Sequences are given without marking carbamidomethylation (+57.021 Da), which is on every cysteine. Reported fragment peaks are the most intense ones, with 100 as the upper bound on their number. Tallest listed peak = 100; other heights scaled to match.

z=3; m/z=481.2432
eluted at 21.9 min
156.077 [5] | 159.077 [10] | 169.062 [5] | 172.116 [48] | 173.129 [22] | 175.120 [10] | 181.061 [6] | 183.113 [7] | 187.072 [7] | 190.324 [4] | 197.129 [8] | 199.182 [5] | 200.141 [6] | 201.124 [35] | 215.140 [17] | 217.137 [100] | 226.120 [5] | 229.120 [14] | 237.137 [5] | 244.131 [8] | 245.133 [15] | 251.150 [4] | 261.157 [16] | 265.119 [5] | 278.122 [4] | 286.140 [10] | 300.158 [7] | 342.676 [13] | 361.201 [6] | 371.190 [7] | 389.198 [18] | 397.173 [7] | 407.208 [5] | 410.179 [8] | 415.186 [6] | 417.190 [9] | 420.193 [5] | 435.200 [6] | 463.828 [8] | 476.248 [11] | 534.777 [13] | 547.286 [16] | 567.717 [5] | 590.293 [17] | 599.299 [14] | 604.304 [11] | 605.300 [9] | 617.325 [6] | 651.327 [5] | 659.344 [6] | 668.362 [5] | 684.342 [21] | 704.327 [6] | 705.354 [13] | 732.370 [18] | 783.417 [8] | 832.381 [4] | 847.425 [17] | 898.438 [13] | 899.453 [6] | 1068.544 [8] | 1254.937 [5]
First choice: MIEGLDVHASQNK (99%)
Molecular formula: C60H100N18O21S
Precursor error: +3.2 ppm
Backbone bonds with an ion: 8 of 12
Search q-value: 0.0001
Observed mass: 1440.708 Da
Matched peaks:
y2	261.157
y4	476.248
y5	547.286
y6	684.342
y6 2+	342.676
y7	783.417
y8	898.438
y10	1068.544
y10 2+	534.777
y11 2+	599.299
b2	245.133
y2-NH3	244.131
y11-H2O 2+	590.293
a2	217.137
internal-GLD	286.140
internal-IEG	300.158
internal-EGLD	415.186

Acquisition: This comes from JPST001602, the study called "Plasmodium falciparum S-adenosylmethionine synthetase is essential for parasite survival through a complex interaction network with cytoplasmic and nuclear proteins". Sample conditions: organism: Plasmodium falciparum; strain: NF54; extract: streptavidin pull-down of biotinylated proteins; method: nanoLC-MS/MS Orbitrap Exploris 480 DDA positive mode. Proteins were digested with trypsin. Fragmented by HCD.